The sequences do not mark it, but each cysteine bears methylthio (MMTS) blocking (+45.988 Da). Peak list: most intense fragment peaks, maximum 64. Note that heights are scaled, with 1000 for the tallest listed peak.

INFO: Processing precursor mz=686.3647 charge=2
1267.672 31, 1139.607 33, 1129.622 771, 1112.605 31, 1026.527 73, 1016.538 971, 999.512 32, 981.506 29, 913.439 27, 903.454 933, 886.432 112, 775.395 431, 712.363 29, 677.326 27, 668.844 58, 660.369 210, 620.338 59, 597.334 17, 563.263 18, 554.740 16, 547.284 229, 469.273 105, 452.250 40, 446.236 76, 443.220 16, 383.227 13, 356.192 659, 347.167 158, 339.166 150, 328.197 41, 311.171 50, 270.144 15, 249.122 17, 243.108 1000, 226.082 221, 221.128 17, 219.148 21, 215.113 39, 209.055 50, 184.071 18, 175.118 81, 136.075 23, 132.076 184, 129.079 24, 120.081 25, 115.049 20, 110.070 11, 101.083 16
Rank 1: none found

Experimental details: The protein sample was treated with trypsin for digestion. Instrument: LTQ Orbitrap Elite.